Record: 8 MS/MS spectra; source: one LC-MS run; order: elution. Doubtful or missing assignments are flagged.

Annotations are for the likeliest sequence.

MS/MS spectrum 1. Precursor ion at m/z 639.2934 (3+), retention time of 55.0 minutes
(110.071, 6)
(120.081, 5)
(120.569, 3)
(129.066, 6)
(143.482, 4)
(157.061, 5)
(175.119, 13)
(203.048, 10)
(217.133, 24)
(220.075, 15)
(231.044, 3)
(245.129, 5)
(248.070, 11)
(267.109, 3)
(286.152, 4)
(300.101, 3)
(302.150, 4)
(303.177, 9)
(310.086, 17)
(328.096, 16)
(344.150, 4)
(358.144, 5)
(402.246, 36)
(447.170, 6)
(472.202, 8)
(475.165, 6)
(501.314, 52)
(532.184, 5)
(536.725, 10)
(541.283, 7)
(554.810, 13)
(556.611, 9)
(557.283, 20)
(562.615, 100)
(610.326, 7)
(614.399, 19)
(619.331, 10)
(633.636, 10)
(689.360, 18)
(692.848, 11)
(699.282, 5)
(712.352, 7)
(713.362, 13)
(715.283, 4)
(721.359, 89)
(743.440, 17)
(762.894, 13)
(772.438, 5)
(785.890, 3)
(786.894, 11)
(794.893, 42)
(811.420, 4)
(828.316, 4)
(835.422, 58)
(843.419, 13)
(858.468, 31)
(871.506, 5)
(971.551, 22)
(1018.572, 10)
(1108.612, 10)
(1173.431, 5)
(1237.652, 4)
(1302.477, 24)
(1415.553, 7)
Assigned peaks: {"y(1) +R": 175.119, "y(2) +Q": 303.177, "y(3) +V": 402.246, "y(4) +V": 501.314, "y(5) +I": 614.399, "y(6) +E": 743.440, "y(7) +D": 858.468, "y(8) +L": 971.551, "y(9) +H": 1108.612, "y(9)++": 554.810, "y(10) +E": 1237.652, "y(10)++": 619.331, "y(11)++ +M[+15.9949]": 692.848, "y(12)++ +G": 721.359, "y(13)++ +F": 794.893, "y(14)++ +P": 843.419, "y(14)+++": 562.615, "b(2) +C[+39.9949]S": 231.044, "b(3) +P": 328.096, "b(4) +F": 475.165, "b(5) +G": 532.184, "b(10)": 1173.431, "b(11) +E": 1302.477, "b(12) +I": 1415.553, "y(2)-NH3": 286.152, "y(10)-H2O++": 610.326, "y(12)-CH4SO++": 689.360, "y(12)-H2O++": 712.352, "y(13)-CH4SO++": 762.894, "y(13)-H2O++": 785.890, "y(14)-CH4SO++": 811.420, "b(3)-H2O": 310.086, "b(12)-H2O++": 699.282, "a(2)": 203.048, "a(3)": 300.101, "a(4)": 447.170, "internal PF-CO": 217.133, "internal PF": 245.129, "internal EH": 267.109, "internal PFG": 302.150, "internal PFGM[+15.9949]EH": 715.283, "imm(H)": 110.071, "imm(F)": 120.081}
Best candidate: C[+39.9949]SPFGM[+15.9949]EHLDEIVVQR
Chance of being right: 0.75

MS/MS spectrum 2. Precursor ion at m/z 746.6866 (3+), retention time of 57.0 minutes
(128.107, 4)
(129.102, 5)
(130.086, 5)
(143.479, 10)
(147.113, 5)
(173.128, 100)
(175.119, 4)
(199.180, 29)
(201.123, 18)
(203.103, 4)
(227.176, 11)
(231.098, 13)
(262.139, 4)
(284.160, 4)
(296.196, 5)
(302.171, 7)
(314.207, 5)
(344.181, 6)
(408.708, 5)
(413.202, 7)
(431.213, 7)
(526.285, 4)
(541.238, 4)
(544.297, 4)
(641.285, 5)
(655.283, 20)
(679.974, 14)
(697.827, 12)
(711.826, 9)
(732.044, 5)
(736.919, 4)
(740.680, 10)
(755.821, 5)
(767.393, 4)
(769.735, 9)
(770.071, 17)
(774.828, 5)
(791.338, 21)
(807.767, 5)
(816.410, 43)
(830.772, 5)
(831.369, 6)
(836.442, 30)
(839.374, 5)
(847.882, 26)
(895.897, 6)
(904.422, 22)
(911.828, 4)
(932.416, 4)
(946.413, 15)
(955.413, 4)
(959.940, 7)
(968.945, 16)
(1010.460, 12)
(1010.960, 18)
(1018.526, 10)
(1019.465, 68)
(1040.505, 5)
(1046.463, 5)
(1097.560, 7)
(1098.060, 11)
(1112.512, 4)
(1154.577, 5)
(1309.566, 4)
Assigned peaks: {"y(1) +K": 147.113, "y(2) +D": 262.139, "y(7)": 816.410, "y(7)++": 408.708, "y(13)++": 755.821, "y(14)++ +A": 791.338, "y(15)++ +I": 847.882, "y(16)++ +I": 904.422, "y(17)++ +E": 968.945, "y(18)++ +T": 1019.465, "b(2) +SI": 201.123, "b(3) +T": 302.171, "b(4) +E": 431.213, "b(5) +I": 544.297, "b(12)": 1309.566, "y(1)-H2O": 129.102, "y(1)-NH3": 130.086, "y(15)-NH3++": 839.374, "y(17)-H2O++": 959.940, "y(18)-H2O++": 1010.460, "y(18)-NH3++": 1010.960, "b(3)-H2O": 284.160, "b(4)-H2O": 413.202, "b(5)-H2O": 526.285, "a(2)": 173.128, "prec-H2O+++": 740.680, "internal II-CO": 199.180, "internal TE-CO": 203.103, "internal II": 227.176, "internal TE": 231.098, "internal ITE": 344.181}
Best candidate: SITEIIAEADNNIPSEQIDK with a calcium ion in place of two protons (+37.947 Da); the site is not settled
Chance of being right: 0.90

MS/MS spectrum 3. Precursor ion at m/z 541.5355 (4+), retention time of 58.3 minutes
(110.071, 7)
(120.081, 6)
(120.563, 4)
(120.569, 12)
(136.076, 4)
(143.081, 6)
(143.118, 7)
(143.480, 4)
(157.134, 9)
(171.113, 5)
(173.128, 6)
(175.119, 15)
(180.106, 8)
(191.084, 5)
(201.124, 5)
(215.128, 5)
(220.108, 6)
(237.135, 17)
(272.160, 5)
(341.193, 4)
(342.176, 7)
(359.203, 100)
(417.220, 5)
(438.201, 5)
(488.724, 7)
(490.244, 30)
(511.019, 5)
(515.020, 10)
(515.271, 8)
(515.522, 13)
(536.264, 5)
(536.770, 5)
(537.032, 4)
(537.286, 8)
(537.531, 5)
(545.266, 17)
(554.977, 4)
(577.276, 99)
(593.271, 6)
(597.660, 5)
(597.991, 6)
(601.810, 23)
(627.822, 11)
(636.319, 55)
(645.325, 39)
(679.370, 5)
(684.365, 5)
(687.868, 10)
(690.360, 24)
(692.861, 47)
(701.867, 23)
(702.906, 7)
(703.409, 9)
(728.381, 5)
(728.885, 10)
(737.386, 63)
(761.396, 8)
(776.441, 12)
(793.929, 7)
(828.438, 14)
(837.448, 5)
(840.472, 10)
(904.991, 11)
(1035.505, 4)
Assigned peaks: {"y(1) +R": 175.119, "y(3) +PS": 359.203, "y(3)++": 180.106, "y(4) +M": 490.244, "y(5) +S": 577.276, "y(6) +L": 690.360, "y(7) +A": 761.396, "b(2) +VH": 237.135, "b(7)++": 438.201, "b(8)++ +T": 488.724, "b(9)++ +L": 545.266, "b(10)++ +L": 601.810, "b(11)++ +S": 645.325, "b(12)++ +L": 701.867, "b(13)++ +A": 737.386, "b(14)++ +L": 793.929, "b(15)++ +S": 837.448, "y(3)-H2O": 341.193, "y(3)-NH3": 342.176, "b(9)-H2O++": 536.264, "b(11)-H2O++": 636.319, "b(12)-H2O++": 692.861, "b(13)-H2O++": 728.381, "b(15)-H2O++": 828.438, "prec-H2O++++": 537.032, "internal LS-CO": 173.128, "internal LS": 201.124, "internal SLA": 272.160, "imm(H)": 110.071, "b(9)-H2O++ 13C": 536.770, "prec-H2O++++ 13C": 537.286}
Best candidate: VHINGC[+57.0215]H[+57.0215]TLLSLALSMPSR
Chance of being right: 0.70

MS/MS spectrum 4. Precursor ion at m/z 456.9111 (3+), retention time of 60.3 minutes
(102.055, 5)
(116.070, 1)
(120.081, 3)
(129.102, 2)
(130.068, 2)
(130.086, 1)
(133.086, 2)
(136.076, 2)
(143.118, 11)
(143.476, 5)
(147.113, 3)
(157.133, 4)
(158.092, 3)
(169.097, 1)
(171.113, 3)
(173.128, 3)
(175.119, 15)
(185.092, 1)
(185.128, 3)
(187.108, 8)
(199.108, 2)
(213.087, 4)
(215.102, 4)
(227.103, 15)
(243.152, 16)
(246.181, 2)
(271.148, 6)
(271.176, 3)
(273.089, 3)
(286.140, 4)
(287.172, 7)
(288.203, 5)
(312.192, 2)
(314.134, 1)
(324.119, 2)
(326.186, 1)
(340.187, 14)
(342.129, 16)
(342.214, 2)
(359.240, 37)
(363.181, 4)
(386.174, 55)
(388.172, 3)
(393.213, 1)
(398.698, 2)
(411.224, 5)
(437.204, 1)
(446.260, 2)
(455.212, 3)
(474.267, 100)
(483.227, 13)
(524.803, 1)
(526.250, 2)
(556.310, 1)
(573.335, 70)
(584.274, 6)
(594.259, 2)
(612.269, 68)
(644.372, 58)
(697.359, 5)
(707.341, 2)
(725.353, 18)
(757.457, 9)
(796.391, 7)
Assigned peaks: {"y(1) +R": 175.119, "y(2) +L": 288.203, "y(3) +A": 359.240, "y(4) +D": 474.267, "y(5) +V": 573.335, "y(5)++": 287.172, "y(6) +A": 644.372, "y(7) +L": 757.457, "b(2) +[+26.0157]-LM": 271.148, "b(3) +D": 386.174, "b(4) +P": 483.227, "b(5) +E": 612.269, "b(6) +L": 725.353, "b(7) +A": 796.391, "y(1)-NH3": 158.092, "y(2)-NH3": 271.176, "y(3)-NH3": 342.214, "y(5)-NH3": 556.310, "b(5)-H2O": 594.259, "b(6)-H2O": 707.341, "a(2)": 243.152, "a(5)": 584.274, "a(6)": 697.359, "internal AV-CO": 143.118, "internal LA-CO": 157.133, "internal AV": 171.113, "internal DP-CO": 185.092, "internal LA": 185.128, "internal VD-CO": 187.108, "internal PE-CO": 199.108, "internal DP": 213.087, "internal VD": 215.102, "internal PE": 227.103, "internal AVD": 286.140, "internal DPE-H2O": 324.119, "internal PEL": 340.187, "internal DPE": 342.129, "internal PELA": 411.224, "internal DPEL": 455.212, "imm(E)": 102.055}
Best candidate: [+26.0157]-LMDPELAVDALR
Chance of being right: 0.90

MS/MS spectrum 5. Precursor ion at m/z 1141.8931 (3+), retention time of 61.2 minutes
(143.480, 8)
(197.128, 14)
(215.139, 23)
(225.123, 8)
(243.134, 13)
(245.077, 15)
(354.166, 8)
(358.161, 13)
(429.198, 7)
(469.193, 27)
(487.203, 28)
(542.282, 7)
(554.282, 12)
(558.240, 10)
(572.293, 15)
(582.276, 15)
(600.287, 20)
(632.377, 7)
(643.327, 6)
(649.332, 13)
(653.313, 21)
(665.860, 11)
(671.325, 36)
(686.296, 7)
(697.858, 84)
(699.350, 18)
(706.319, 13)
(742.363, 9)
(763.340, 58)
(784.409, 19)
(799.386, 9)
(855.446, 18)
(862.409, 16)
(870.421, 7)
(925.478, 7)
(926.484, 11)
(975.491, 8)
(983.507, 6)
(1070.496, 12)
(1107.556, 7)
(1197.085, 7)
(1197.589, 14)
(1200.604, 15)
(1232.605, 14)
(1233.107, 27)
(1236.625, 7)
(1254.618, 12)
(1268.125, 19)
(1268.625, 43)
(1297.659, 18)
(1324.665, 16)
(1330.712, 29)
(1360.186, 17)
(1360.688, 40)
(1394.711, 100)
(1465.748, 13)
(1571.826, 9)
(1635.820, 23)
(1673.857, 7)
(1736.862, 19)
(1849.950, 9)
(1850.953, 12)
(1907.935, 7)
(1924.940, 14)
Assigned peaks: none
Best candidate: unassigned

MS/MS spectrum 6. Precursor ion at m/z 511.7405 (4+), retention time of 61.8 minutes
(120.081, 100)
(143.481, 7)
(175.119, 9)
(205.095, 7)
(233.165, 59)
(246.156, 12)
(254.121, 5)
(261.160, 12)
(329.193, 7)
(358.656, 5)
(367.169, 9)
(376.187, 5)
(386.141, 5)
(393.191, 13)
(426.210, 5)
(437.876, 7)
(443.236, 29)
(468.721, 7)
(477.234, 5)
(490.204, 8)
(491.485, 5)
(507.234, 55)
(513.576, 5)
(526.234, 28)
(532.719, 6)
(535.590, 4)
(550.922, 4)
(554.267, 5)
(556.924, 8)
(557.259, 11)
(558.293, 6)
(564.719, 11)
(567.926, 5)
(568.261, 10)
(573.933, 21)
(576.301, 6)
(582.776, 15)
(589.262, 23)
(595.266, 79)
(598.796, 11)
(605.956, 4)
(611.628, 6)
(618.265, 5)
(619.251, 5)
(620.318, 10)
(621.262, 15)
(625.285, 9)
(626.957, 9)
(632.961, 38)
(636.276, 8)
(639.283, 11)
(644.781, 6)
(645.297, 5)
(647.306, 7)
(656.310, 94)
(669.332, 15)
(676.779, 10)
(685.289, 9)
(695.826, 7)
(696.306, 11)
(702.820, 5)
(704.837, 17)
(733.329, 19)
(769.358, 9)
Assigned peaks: {"y(1) +R": 175.119, "y(2) +A": 246.156, "y(3) +M[+15.9949]": 393.191, "y(4) +N": 507.234, "y(4)++": 254.121, "y(5) +E": 636.276, "y(6) +P": 733.329, "y(6)++": 367.169, "y(9)++ +LED[+37.9469]": 564.719, "y(10)++ +L": 621.262, "y(11)++ +Q": 685.289, "b(2) +FL": 261.160, "b(3) +D": 376.187, "b(4) +T": 477.234, "b(5) +V": 576.301, "y(3)-CH4SO": 329.193, "y(4)-CH4SO": 443.236, "y(4)-NH3": 490.204, "y(5)-H2O": 618.265, "y(5)-NH3": 619.251, "y(6)-CH4SO": 669.332, "y(6)-NH3++": 358.656, "y(9)-CH4SO++": 532.719, "y(10)-CH4SO++": 589.262, "y(11)-NH3++": 676.779, "b(5)-H2O": 558.293, "a(2)": 233.165, "imm(F)": 120.081}
Best candidate: FLDTVVQLLEDPENM[+15.9949]AR and a calcium ion in place of two protons (+37.947 Da), position not fixed by the fragments
Chance of being right: 0.90

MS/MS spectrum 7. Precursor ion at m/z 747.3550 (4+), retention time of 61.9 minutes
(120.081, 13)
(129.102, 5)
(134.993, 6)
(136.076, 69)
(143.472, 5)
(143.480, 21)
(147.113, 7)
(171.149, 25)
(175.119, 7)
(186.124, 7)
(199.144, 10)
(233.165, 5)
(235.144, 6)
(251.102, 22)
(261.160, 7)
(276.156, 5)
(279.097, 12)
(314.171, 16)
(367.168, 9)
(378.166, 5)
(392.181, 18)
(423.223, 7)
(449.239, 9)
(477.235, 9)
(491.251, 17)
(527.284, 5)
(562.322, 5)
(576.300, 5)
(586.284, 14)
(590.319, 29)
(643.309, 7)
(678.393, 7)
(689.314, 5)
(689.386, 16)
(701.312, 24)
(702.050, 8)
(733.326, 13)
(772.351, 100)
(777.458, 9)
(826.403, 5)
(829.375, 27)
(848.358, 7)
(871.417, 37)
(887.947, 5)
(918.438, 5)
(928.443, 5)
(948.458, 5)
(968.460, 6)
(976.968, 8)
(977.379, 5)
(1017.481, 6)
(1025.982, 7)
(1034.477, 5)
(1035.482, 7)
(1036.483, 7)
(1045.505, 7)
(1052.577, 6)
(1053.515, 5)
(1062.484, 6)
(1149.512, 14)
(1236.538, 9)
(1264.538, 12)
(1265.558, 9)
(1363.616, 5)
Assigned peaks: {"y(1) +K": 147.113, "y(2) +E": 276.156, "y(3) +F": 423.223, "y(4) +Y": 586.284, "y(5) +D": 701.312, "y(6) +A": 772.351, "y(7) +V": 871.417, "y(8) +Y": 1034.477, "y(9) +D": 1149.512, "y(10) +S": 1236.538, "y(15)++": 918.438, "y(18)++ +SGA": 1025.982, "b(2) +VV": 199.144, "b(3) +D": 314.171, "b(4) +Y": 477.235, "b(5) +L": 590.319, "b(6) +V": 689.386, "b(15)++": 826.403, "b(18)++ +VSD": 976.968, "y(1)-H2O": 129.102, "y(6)-NH3++": 378.166, "y(18)-NH3++": 1017.481, "b(10)-H2O": 1062.484, "b(18)-NH3++": 968.460, "a(2)": 171.149, "a(4)": 449.239, "a(5)": 562.322, "internal DY-CO": 251.102, "internal DY": 279.097, "internal DYL": 392.181, "internal VDYL": 491.251, "imm(F)": 120.081, "imm(Y)": 136.076, "y(8) 13C": 1035.482, "y(8) 13C2": 1036.483}
Best candidate: VVDYLVSC[+57.0215]SGALK[+57.0215]DSVSDYVADYFEK
Chance of being right: 0.50
Lower-ranked matches: VVDYLVSC[+57.0215]SGALKD[+57.0215]SVSDYVADYFEK (0.20)

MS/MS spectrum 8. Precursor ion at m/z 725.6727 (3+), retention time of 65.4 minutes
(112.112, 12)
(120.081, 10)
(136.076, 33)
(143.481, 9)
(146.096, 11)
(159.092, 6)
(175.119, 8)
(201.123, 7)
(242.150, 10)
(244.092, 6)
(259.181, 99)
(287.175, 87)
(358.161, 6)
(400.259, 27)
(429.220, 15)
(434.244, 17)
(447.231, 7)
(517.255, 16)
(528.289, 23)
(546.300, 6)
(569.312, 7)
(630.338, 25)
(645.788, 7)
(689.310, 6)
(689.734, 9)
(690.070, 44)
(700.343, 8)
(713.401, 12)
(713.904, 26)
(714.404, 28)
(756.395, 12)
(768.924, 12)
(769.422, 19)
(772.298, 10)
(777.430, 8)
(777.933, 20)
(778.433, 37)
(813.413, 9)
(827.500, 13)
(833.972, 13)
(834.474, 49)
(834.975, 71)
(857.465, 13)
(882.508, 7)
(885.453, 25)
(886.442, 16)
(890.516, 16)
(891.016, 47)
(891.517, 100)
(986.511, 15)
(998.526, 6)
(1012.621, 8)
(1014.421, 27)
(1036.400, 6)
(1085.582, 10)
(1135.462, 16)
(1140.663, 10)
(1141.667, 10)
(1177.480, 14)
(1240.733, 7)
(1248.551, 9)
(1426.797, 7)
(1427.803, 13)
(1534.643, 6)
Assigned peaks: none
Best candidate: not identified

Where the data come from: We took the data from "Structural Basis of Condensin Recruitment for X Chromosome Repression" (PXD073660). The sample is from Caenorhabditis elegans. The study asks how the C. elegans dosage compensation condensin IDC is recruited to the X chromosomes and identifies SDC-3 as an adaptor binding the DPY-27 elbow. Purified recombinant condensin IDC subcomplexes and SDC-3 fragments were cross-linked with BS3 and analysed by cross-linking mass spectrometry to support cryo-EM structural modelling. Proteins were cut into peptides with trypsin. Recorded on Orbitrap Ascend.